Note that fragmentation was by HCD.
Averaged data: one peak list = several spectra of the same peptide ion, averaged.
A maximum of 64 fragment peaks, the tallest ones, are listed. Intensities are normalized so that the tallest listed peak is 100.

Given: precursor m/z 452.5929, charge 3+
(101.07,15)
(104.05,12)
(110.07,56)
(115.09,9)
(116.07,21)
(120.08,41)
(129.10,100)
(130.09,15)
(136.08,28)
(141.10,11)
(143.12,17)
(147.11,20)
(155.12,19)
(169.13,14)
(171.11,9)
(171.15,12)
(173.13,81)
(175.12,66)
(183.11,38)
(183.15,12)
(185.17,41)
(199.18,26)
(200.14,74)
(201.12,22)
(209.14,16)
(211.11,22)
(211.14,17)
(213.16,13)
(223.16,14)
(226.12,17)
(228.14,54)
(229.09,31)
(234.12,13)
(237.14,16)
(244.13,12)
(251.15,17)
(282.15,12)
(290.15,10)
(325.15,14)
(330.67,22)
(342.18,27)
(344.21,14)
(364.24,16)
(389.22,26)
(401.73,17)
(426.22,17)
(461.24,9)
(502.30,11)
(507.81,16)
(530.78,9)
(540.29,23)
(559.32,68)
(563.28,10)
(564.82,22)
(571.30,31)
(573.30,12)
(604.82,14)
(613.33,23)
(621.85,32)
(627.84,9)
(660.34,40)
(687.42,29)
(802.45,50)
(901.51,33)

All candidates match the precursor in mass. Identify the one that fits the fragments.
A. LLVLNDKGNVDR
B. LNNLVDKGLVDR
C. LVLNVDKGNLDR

B (LNNLVDKGLVDR). b and y ions with a match: 4 for A, 15 for B and 4 for C.

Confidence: 99%
Interpreted peaks: [(175.12, "y1"), (200.14, "a2"), (211.11, "b2-NH3"), (228.14, "b2"), (290.15, "y2"), (325.15, "b3-NH3"), (342.18, "b3"), (344.21, "y6^2"), (389.22, "y3"), (401.73, "y7^2"), (502.30, "y4"), (507.81, "y9^2"), (559.32, "y5"), (564.82, "y10^2"), (613.33, "y11-NH3^2"), (621.85, "y11^2"), (687.42, "y6"), (802.45, "y7"), (901.51, "y8")]